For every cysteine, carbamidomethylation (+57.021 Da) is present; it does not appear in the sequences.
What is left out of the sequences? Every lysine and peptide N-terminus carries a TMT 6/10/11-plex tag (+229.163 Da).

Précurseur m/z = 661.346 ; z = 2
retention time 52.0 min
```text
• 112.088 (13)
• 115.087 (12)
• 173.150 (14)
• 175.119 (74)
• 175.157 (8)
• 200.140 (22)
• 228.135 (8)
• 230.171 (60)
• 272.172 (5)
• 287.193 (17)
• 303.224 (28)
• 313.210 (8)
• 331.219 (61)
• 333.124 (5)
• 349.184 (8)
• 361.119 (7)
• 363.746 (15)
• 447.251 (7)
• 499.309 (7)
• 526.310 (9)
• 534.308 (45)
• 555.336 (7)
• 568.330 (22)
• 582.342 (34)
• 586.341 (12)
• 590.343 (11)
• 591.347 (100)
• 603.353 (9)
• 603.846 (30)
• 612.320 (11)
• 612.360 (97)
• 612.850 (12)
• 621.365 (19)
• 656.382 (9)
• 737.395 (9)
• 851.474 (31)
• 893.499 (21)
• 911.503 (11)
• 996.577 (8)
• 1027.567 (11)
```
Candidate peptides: {"TPAS(+79.97)PVERR": "95%"}
Elemental formula: C50[13C]4H94N16[15N]O19P
Monoisotopic mass: 1320.6754 Da
Intensity explained: 45%
Cleavages seen: 4 of 8
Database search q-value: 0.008
Protein match: Rho GTPase-activating protein 33 (Arhgap33, Q80YF9)
Organism: Mus musculus
Order taken from the database: P2-A3, P5-R8
Peak labels:
```text
• 112.088 (13) "immonium R-NH3"
• 115.087 (12) "unknown"
• 173.150 (14) "unknown"
• 175.119 (74) "y1"
• 175.157 (8) "unknown"
• 200.140 (22) "unknown"
• 228.135 (8) "unknown"
• 230.171 (60) "cleaved tag"
• 272.172 (5) "unknown"
• 287.193 (17) "unknown"
• 303.224 (28) "a1"
• 313.210 (8) "y2-H2O"
• 331.219 (61) "b1"
• 333.124 (5) "unknown"
• 349.184 (8) "unknown"
• 361.119 (7) "unknown"
• 363.746 (15) "unknown"
• 447.251 (7) "y8-H3PO4^2+"
• 499.309 (7) "b3"
• 526.310 (9) "unknown"
• 534.308 (45) "unknown"
• 555.336 (7) "unknown"
• 568.330 (22) "b4-H3PO4"
• 582.342 (34) "unknown"
• 586.341 (12) "unknown"
• 590.343 (11) "unknown"
• 591.347 (100) "unknown"
• 603.353 (9) "unknown"
• 603.846 (30) "unknown"
• 612.320 (11) "unknown"
• 612.360 (97) "precursor-H3PO4^2+"
• 612.850 (12) "unknown"
• 621.365 (19) "unknown"
• 656.382 (9) "y5"
• 737.395 (9) "unknown"
• 851.474 (31) "unknown"
• 893.499 (21) "b7-H3PO4"
• 911.503 (11) "unknown"
• 996.577 (8) "unknown"
• 1027.567 (11) "unknown"
```

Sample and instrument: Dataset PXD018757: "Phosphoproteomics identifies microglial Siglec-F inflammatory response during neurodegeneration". Sample source (organism): Mus musculus. Sample conditions: method: TMT labelled, phosphopeptide enrichment, LC-MS/MS. The peptides result from digestion with trypsin. Fragmentation mode: HCD.